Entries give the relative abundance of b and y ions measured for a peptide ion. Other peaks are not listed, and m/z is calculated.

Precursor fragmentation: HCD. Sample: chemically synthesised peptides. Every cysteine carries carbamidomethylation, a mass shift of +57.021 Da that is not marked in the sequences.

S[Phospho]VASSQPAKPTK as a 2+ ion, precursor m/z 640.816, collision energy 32
mz 147.113 relInt 130 assignment y1
mz 248.160 relInt 80 assignment y2
mz 267.074 relInt 140 assignment b2
mz 338.111 relInt 220 assignment b3
mz 345.213 relInt 859 assignment y3
mz 425.143 relInt 50 assignment b4
mz 472.264 relInt 200 assignment y9++
mz 473.308 relInt 110 assignment y4
mz 507.783 relInt 480 assignment y10++
mz 544.345 relInt 50 assignment y5
mz 557.317 relInt 90 assignment y11++
mz 641.398 relInt 999 assignment y6
mz 769.457 relInt 90 assignment y7
mz 856.489 relInt 300 assignment y8
mz 943.521 relInt 669 assignment y9
mz 1014.558 relInt 330 assignment y10

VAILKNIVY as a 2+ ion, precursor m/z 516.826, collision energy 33
mz 171.113 relInt 490 assignment b2
mz 182.081 relInt 909 assignment y1
mz 281.150 relInt 140 assignment y2
mz 284.197 relInt 300 assignment b3
mz 397.281 relInt 110 assignment b4
mz 525.376 relInt 130 assignment b5
mz 636.372 relInt 170 assignment y5
mz 639.419 relInt 539 assignment b6
mz 749.456 relInt 160 assignment y6
mz 752.503 relInt 999 assignment b7
mz 851.571 relInt 160 assignment b8
mz 862.540 relInt 140 assignment y7
mz 933.577 relInt 60 assignment y8

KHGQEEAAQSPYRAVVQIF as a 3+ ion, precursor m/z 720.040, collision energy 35
mz 166.086 relInt 983 assignment y1
mz 266.161 relInt 296 assignment b2
mz 279.170 relInt 406 assignment y2
mz 323.183 relInt 31 assignment b3
mz 355.167 relInt 62 assignment b6++
mz 390.685 relInt 140 assignment b7++
mz 426.204 relInt 156 assignment b8++
mz 451.241 relInt 62 assignment b4
mz 490.233 relInt 156 assignment b9++
mz 533.749 relInt 94 assignment b10++
mz 580.284 relInt 78 assignment b5
mz 709.326 relInt 109 assignment b6
mz 741.858 relInt 94 assignment b13++
mz 777.376 relInt 312 assignment b14++
mz 780.363 relInt 140 assignment b7
mz 826.911 relInt 593 assignment b15++
mz 851.401 relInt 187 assignment b8
mz 854.439 relInt 47 assignment y15++
mz 876.445 relInt 999 assignment b16++
mz 940.474 relInt 999 assignment b17++
mz 979.459 relInt 47 assignment b9
mz 997.016 relInt 94 assignment b18++
mz 1066.491 relInt 62 assignment b10
mz 1092.620 relInt 47 assignment y9

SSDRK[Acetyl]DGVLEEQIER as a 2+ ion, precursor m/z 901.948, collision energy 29
mz 175.119 relInt 529 assignment y1
mz 304.162 relInt 50 assignment y2
mz 417.246 relInt 50 assignment y3
mz 446.199 relInt 130 assignment b4
mz 545.304 relInt 200 assignment y4
mz 616.305 relInt 50 assignment b5
mz 674.347 relInt 230 assignment y5
mz 731.332 relInt 999 assignment b6
mz 757.402 relInt 789 assignment y12++
mz 803.389 relInt 180 assignment y6
mz 887.422 relInt 220 assignment b8
mz 916.473 relInt 190 assignment y7
mz 1000.506 relInt 50 assignment b9
mz 1072.563 relInt 859 assignment y9
mz 1129.548 relInt 210 assignment b10
mz 1187.590 relInt 150 assignment y10
mz 1258.591 relInt 180 assignment b11
mz 1357.696 relInt 150 assignment y11
mz 1386.650 relInt 80 assignment b12
mz 1628.776 relInt 140 assignment b14

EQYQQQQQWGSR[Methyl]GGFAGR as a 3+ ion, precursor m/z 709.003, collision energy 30
mz 175.119 relInt 20 assignment y1
mz 258.108 relInt 200 assignment b2
mz 367.706 relInt 10 assignment y7++
mz 411.222 relInt 50 assignment y8++
mz 421.172 relInt 20 assignment b3
mz 439.733 relInt 290 assignment y9++
mz 532.773 relInt 300 assignment y10++
mz 564.289 relInt 50 assignment y6
mz 596.802 relInt 320 assignment y11++
mz 660.831 relInt 539 assignment y12++
mz 724.861 relInt 729 assignment y13++
mz 788.890 relInt 999 assignment y14++
mz 852.919 relInt 589 assignment y15++
mz 934.451 relInt 869 assignment y16++

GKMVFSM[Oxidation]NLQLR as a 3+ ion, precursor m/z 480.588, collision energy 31
mz 175.119 relInt 350 assignment y1
mz 186.124 relInt 270 assignment b2
mz 265.176 relInt 20 assignment y4++
mz 288.203 relInt 380 assignment y2
mz 317.164 relInt 120 assignment b3
mz 325.670 relInt 20 assignment b6++
mz 416.262 relInt 999 assignment y3
mz 439.232 relInt 50 assignment y7++
mz 512.766 relInt 60 assignment y8++
mz 529.346 relInt 380 assignment y4
mz 563.301 relInt 180 assignment b5
mz 633.323 relInt 40 assignment b11++
mz 643.389 relInt 739 assignment y5
mz 650.333 relInt 100 assignment b6
mz 790.424 relInt 100 assignment y6
mz 797.368 relInt 40 assignment b7
mz 877.456 relInt 70 assignment y7
mz 911.411 relInt 110 assignment b8
mz 1024.524 relInt 40 assignment y8

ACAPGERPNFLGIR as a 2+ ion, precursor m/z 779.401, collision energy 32
mz 175.119 relInt 999 assignment y1
mz 232.075 relInt 646 assignment b2
mz 303.112 relInt 341 assignment b3
mz 345.224 relInt 73 assignment y3
mz 457.186 relInt 73 assignment b5
mz 486.791 relInt 634 assignment y8++
mz 605.377 relInt 61 assignment y5
mz 628.349 relInt 536 assignment y11++
mz 663.867 relInt 134 assignment y12++
mz 742.330 relInt 317 assignment b7
mz 743.883 relInt 85 assignment y13++
mz 816.473 relInt 804 assignment y7
mz 953.426 relInt 85 assignment b9
mz 1100.494 relInt 122 assignment b10
mz 1213.578 relInt 158 assignment b11
mz 1270.600 relInt 317 assignment b12
mz 1383.684 relInt 244 assignment b13

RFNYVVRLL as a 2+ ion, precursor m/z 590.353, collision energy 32
mz 132.102 relInt 100 assignment y1
mz 245.186 relInt 160 assignment y2
mz 291.145 relInt 40 assignment b4++
mz 304.177 relInt 40 assignment b2
mz 340.679 relInt 70 assignment b5++
mz 390.214 relInt 50 assignment b6++
mz 401.287 relInt 50 assignment y3
mz 418.220 relInt 110 assignment b3
mz 468.264 relInt 999 assignment b7++
mz 500.355 relInt 100 assignment y4
mz 524.806 relInt 180 assignment b8++
mz 581.283 relInt 300 assignment b4
mz 599.424 relInt 110 assignment y5
mz 680.352 relInt 559 assignment b5
mz 779.420 relInt 320 assignment b6
mz 876.530 relInt 260 assignment y7
mz 1023.599 relInt 370 assignment y8